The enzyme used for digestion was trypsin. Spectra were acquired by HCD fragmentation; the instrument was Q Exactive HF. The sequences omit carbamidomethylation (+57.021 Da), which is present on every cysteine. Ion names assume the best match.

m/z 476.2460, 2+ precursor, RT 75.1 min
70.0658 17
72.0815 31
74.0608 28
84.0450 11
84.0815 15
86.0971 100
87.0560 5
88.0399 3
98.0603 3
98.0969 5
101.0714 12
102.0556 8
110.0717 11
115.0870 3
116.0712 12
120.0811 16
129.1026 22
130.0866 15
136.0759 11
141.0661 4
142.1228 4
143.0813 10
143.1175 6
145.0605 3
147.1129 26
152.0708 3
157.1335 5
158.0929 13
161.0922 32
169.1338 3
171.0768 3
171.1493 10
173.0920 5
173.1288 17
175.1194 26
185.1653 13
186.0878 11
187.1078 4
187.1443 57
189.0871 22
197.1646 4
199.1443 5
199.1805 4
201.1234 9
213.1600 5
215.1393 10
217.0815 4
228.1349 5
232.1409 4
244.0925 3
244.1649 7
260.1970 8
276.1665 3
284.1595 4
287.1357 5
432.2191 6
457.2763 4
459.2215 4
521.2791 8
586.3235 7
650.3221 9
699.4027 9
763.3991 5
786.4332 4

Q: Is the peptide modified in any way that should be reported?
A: Yes, the peptide is modified: oxidation on M6.

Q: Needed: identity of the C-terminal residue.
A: Lysine (K)

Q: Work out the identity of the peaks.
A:
147.1129  y1 +K
260.1970  y2 +I
521.2791  y4 +NM(+15.99)
650.3221  y5 +E
763.3991  y6 +L
189.0871  b2 +TS
129.1026  y1-H2O
130.0866  y1-NH3
457.2763  y4-CH4SO
586.3235  y5-CH4SO
699.4027  y6-CH4SO
786.4332  y7-CH4SO
171.0768  b2-H2O
284.1595  b3-H2O
74.0608  a1
161.0922  a2
84.0450  E-H2O immonium
84.0815  K-NH3 immonium
86.0971  L/I immonium
87.0560  N immonium
102.0556  E immonium

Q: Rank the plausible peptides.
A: TSLENM(+15.99)IK
Probability correct: 99%
Also possible: none in contention

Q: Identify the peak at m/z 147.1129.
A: That peak, m/z 147.1129, is y1: the last residue (K), charge 1+.